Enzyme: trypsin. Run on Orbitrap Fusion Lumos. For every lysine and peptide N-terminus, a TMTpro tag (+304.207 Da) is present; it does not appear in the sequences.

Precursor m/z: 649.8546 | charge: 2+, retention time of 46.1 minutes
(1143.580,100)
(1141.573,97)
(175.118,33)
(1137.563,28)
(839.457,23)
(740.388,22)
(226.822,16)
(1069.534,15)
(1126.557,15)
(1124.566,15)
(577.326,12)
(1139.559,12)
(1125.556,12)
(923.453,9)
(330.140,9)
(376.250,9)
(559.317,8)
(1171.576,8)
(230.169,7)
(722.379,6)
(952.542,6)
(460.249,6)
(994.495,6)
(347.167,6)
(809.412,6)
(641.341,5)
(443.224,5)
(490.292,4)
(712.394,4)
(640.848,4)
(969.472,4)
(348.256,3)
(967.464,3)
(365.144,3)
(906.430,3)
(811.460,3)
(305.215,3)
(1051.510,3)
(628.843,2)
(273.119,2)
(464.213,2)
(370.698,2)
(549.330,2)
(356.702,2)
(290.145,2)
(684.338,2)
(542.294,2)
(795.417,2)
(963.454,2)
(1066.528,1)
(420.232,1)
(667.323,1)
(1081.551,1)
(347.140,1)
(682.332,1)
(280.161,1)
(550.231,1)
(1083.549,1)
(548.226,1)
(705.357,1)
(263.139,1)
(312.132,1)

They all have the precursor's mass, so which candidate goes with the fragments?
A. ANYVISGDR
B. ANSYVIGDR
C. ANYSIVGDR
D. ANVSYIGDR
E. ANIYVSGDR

B, that is, ANSYVIGDR. Number of matched b and y ions: 8 for A, 15 for B, 11 for C, 10 for D and 8 for E.

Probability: 99%
Interpreted peaks: y1 (175.118), y2-17 (273.119), y5^2 (280.161), y2 (290.145), whole tag (305.215), y3-17 (330.140), y3 (347.167), a1 (348.256), internal NSY (365.144), b1 (376.250), y4-17 (443.224), y4 (460.249), internal NSYV (464.213), b2 (490.292), y5-17 (542.294), a3 (549.330), y5 (559.317), b3 (577.326), parent-18^2 (640.848), parent-17^2 (641.341), y6-17 (705.357), a4 (712.394), y6 (722.379), b4 (740.388), y7 (809.412), a5 (811.460), b5 (839.457), y8-17 (906.430), y8 (923.453), b6 (952.542)